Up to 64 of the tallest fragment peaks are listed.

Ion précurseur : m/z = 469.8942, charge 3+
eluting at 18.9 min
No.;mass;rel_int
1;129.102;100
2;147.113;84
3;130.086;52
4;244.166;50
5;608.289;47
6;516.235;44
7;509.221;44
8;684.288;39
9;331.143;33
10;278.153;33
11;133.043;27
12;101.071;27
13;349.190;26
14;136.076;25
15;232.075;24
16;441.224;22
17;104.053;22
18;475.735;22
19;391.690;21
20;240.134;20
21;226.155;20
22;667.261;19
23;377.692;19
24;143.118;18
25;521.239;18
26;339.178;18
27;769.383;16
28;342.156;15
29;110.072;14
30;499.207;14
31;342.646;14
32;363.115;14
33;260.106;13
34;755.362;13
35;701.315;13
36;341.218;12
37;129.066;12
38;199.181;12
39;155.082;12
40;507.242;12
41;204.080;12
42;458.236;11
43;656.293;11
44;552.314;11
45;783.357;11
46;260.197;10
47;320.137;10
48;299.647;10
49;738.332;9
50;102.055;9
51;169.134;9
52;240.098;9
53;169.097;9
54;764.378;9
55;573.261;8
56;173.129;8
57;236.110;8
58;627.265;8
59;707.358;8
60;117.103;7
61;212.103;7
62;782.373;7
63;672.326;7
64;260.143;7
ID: QARC[+57.0215]QGVVC[+57.0215]AMK (secure)
PTMs: carbamidomethylation on C4 and carbamidomethylation on C9 | Elemental formula: C55H98N20O17S3 | Theoretical neutral mass: 1406.6581 Da | Precursor error: +1.9 ppm | Matched intensity: 65% | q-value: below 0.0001 | Source protein: Cold shock domain-containing protein E1 (Csde1, Q91W50) | Species: Mus musculus | Neutral mass: 1406.661 Da | Stretches of unproven order: Q1-C4
Fragment ions:
| m/z | ion |
|---|---|
| 101.071 | a1 |
| 104.053 | imm M |
| 129.102 | y1-H2O |
| 130.086 | y1-NH3 |
| 133.043 | imm C(cam) |
| 147.113 | y1 |
| 204.080 | int C[+57.0215]A-CO |
| 232.075 | int C[+57.0215]A |
| 260.106 | int VC[+57.0215] |
| 260.143 | y2-H2O |
| 278.153 | y2 |
| 331.143 | int VC[+57.0215]A |
| 339.178 | b3-NH3 |
| 342.156 | b6-H2O²⁺ |
| 342.646 | b6-NH3²⁺ |
| 349.190 | y3 |
| 363.115 | int C[+57.0215]AM |
| 391.690 | b7-H2O²⁺ |
| 441.224 | b8-H2O²⁺ |
| 499.207 | b4-NH3 |
| 509.221 | y4 |
| 516.235 | b4 |
| 521.239 | b9-H2O²⁺ |
| 608.289 | y5 |
| 627.265 | b5-NH3 |
| 684.288 | b6-NH3 |
| 701.315 | b6 |
| 707.358 | y6 |
| 764.378 | y7 |
| 782.373 | b7-H2O |
| 783.357 | b7-NH3 |

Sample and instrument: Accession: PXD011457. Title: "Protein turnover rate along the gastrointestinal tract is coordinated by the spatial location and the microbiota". Source organism: Mus musculus. The proteins underwent trypsin digestion. How were the ions fragmented? By HCD.